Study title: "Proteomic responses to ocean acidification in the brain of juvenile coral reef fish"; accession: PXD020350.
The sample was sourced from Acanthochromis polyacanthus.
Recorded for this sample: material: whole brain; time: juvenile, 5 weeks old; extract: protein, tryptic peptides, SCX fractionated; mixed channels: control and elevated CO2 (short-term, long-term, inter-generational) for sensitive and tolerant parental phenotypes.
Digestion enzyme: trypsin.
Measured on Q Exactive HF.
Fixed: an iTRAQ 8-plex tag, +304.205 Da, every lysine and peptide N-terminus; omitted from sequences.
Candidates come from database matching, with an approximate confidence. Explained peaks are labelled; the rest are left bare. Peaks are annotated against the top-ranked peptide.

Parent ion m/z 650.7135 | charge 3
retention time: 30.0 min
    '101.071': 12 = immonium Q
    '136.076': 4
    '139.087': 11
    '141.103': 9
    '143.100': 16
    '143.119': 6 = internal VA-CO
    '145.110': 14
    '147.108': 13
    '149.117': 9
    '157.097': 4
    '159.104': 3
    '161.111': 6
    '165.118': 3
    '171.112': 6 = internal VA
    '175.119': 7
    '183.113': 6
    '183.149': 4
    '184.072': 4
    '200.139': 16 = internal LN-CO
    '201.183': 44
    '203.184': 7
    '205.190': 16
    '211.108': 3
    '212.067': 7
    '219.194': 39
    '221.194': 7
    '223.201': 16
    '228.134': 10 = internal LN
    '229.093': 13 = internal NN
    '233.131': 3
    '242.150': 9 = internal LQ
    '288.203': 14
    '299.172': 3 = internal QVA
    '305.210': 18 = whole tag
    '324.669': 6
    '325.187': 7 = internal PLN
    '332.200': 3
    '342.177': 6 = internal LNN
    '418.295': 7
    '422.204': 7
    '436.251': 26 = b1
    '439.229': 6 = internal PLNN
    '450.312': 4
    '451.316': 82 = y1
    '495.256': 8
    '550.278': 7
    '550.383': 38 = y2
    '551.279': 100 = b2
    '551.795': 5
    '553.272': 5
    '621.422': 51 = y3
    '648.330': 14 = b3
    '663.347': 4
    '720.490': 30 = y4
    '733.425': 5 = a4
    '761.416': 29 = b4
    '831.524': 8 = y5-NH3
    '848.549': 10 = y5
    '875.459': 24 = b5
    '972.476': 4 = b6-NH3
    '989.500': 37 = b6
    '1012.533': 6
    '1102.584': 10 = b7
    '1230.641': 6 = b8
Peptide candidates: {"MDPLNNLQVAVK": 0.99}
Modifications: only the fixed ones
Elemental formula: C72[13C]14H148N22[15N]2O24S
Calculated monoisotopic mass: 1949.1229 Da
Bonds covered: 11 of 11
Measured neutral mass: 1949.119 Da